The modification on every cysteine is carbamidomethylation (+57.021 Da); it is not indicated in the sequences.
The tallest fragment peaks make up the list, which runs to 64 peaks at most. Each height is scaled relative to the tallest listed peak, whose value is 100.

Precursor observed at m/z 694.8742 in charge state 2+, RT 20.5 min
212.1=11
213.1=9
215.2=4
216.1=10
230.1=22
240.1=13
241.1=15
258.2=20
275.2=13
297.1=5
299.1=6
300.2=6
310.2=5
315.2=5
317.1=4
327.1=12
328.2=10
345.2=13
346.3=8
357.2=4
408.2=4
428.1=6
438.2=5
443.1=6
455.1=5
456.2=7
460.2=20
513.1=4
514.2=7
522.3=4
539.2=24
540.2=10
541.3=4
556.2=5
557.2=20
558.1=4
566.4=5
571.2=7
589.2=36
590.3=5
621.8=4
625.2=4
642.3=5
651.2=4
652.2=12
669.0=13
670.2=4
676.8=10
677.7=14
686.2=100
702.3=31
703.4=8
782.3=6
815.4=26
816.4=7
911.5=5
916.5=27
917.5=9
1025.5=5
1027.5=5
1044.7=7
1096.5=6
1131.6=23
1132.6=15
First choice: QESQTLIENAKK (confident)
Elemental formula: C58H101N17O22 | Error: +2.3 ppm | Matched intensity: 70% | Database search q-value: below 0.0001 | Protein: ATP synthase subunit b (atpF, P37814) | Position in protein: 80-91 | Protein's organism: Bacillus subtilis | Residues whose order the peaks leave open: Q1-E2
Peaks accounted for: {"y(2) +KK": 275.2, "y(3) +A": 346.3, "y(4) +N": 460.2, "y(5) +E": 589.2, "y(6) +I": 702.3, "y(7) +L": 815.4, "y(8) +T": 916.5, "y(9) +Q": 1044.7, "y(10) +S": 1131.6, "y(10)++": 566.4, "b(3) +QES": 345.2, "y(4)-NH3": 443.1, "y(5)-H2O": 571.2, "y(9)-NH3": 1027.5, "b(2)-H2O": 240.1, "b(2)-NH3": 241.1, "b(3)-H2O": 327.1, "b(4)-H2O": 455.1, "b(4)-NH3": 456.2, "b(5)-H2O": 556.2, "b(5)-NH3": 557.2, "b(8)-H2O": 911.5, "b(9)-H2O": 1025.5, "b(10)-H2O": 1096.5, "a(2)": 230.1, "a(3)": 317.1, "b(2) or y(2)-NH3": 258.2, "parent-H2O++": 686.2, "b(5)-NH3 13C": 558.1, "y(5) 13C": 590.3, "y(6) 13C": 703.4, "y(7) 13C": 816.4, "y(8) 13C": 917.5, "y(10) 13C": 1132.6}

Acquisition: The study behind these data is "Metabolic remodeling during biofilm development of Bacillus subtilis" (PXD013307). The sample was prepared from Bacillus subtilis subsp. subtilis NCIB 3610 = ATCC 6051 = DSM 10. Sample details: strain: NCIB 3610; material: pellicle biofilm cells; time: 32 h. Digestion protease: trypsin. The experiment used HCD for fragmentation. MS2 resolution: low (0.5 m/z tolerance).